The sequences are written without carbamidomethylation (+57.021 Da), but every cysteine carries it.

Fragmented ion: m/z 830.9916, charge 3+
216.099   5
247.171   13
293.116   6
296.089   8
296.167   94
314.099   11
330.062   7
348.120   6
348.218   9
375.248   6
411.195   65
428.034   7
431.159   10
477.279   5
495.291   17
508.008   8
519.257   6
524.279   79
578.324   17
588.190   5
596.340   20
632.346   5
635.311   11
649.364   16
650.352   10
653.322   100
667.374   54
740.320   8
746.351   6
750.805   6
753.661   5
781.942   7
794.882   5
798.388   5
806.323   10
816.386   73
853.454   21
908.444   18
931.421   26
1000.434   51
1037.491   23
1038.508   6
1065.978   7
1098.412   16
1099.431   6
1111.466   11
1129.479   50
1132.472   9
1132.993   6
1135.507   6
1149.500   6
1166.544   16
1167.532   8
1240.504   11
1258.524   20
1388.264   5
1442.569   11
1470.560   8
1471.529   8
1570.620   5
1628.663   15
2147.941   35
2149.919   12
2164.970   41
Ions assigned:
296.167,y2
411.195,y3
524.279,y4
653.322,y5
816.386,y6
931.421,y7
1098.412,y8
1471.529,y11
247.171,b2
348.218,b3
495.291,b4
596.340,b5
667.374,b6
853.454,b7
635.311,y5-H2O
1000.434,y8-H3PO4
1129.479,y9-H3PO4
1258.524,y10-H3PO4
477.279,b4-H2O
578.324,b5-H2O
649.364,b6-H2O
650.352,b6-NH3
519.257,b9-H3PO4²⁺
1166.544,b10-H3PO4
216.099,int. NT
293.116,int. YE
Best candidate: K(+4)NTFTAWS(ph)DEES(ph)DYEIDDR(+6) 0.99
Elemental formula: C93[13C]6H139[2H]4N25O46P2
Theoretical neutral mass: 2489.9547 Da
Share of listed intensity explained: 68%
Organism: Homo sapiens
Precursor neutral mass: 2489.953 Da
Order not fixed by the main ion series: K1-N2, D9-E11, D18-R19

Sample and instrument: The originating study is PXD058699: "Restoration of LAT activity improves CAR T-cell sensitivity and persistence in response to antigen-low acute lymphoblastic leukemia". The sample was prepared from Homo sapiens. The digestion used trypsin. Measurements were performed with Q Exactive HF-X as the instrument. Note that fragments of known charge are reported as if singly charged.